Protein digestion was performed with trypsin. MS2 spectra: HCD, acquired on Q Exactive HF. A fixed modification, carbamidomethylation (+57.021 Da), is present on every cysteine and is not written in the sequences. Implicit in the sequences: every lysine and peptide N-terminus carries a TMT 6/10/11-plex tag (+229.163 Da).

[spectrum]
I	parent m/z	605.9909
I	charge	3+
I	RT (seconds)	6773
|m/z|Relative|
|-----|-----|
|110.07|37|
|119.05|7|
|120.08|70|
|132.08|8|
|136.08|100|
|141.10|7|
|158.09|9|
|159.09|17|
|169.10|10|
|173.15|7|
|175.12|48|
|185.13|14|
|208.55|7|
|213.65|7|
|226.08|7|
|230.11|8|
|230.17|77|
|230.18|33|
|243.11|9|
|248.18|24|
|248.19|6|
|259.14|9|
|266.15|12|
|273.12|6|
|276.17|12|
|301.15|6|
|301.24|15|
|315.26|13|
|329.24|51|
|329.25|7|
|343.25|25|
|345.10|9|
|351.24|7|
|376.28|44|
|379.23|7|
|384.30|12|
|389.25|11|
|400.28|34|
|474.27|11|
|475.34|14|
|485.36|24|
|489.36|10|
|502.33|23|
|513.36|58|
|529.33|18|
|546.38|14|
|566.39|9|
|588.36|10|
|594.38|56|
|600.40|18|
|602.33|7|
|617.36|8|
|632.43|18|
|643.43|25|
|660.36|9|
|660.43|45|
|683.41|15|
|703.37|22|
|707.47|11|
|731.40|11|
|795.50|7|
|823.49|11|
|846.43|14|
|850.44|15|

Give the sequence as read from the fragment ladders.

The 3+ precursor at m/z 605.9909 corresponds to a neutral mass of 1814.951 Da.

Reading the y ions from the C-terminus, with water plus a proton (19.018) as the start:
y1 175.12: +156.10 = R
y2 276.17: +101.05 = T
y3 389.25: +113.08 = L/I
y4 502.33: +113.08 = L/I
y5 617.36: +115.03 = D
y6 731.40: +114.04 = N
y7 846.43: +115.03 = D
Gap from the last y ion to MH+: 969.53 = an unread stretch

b ions: N-terminus first, starting mass one proton (1.007):
b1 343.25: +342.24 = L/I with the terminal +229.16
b2 400.28: +57.03 = G
b3 513.36: +113.08 = L/I
b4 660.43: +147.07 = F
b5 823.49: +163.06 = Y

The complement of y 846.43 lies 147.05 from b 823.49: M(+15.99)

Peptide matched to the spectrum: IGLFYM[+15.9949]DNDLITR, computed mass 1814.944 Da. The ladders do not distinguish L from I.

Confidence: confident
Annotated peaks: 175.12 -> y1, 276.17 -> y2, 389.25 -> y3, 502.33 -> y4, 617.36 -> y5, 731.40 -> y6, 846.43 -> y7, 343.25 -> b1, 400.28 -> b2, 513.36 -> b3, 660.43 -> b4, 823.49 -> b5, 158.09 -> y1-NH3, 259.14 -> y2-NH3, 315.26 -> a1, 485.36 -> a3, 632.43 -> a4, 795.50 -> a5, 345.10 -> internal DND, 120.08 -> F immonium, 136.08 -> Y immonium, 230.17 -> tag ion